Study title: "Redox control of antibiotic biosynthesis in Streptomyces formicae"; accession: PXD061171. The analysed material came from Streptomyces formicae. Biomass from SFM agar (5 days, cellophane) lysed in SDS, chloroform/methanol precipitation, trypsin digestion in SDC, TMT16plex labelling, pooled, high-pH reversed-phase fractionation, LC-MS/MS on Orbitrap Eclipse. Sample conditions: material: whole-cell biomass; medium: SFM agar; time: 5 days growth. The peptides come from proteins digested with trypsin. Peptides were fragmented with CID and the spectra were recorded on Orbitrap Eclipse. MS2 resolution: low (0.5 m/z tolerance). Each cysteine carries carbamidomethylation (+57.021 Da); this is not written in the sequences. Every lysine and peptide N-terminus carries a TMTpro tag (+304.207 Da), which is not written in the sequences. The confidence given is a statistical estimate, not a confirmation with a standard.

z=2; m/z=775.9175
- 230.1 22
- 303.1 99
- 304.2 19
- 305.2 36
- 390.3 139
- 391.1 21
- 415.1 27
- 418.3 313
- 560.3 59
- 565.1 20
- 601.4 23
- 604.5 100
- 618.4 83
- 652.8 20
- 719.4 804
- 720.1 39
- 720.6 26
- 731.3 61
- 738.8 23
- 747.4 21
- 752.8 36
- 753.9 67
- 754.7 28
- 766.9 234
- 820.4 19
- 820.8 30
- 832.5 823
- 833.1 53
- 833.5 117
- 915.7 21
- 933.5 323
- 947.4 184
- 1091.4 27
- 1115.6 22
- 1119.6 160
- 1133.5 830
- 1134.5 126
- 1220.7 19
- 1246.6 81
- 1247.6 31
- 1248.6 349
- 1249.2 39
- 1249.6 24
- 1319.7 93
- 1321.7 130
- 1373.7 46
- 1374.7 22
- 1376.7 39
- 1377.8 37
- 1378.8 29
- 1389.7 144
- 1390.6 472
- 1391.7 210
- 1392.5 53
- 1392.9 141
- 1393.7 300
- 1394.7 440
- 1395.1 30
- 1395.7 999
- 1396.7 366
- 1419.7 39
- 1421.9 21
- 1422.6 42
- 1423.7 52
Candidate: LWDTLWEAGR (99%)
Intensity explained: 52%
Bond coverage: 9 of 9
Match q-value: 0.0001
Source protein: Dimethylglycine oxidase (KY5_1140, A0A291Q3R3)
Protein positions: 659-668
Neutral mass: 1549.820 Da
Assigned peaks: 303.1 = y3, 618.4 = y5, 731.3 = y6, 832.5 = y7, 947.4 = y8, 1133.5 = y9, 418.3 = b1, 604.5 = b2, 719.4 = b3, 820.4 = b4, 933.5 = b5, 1119.6 = b6, 1248.6 = b7, 1319.7 = b8, 1376.7 = b9, 1115.6 = y9-H2O, 390.3 = a1, 766.9 = prec-H2O^2+, 1134.5 = y9 isotope, 1377.8 = b9 isotope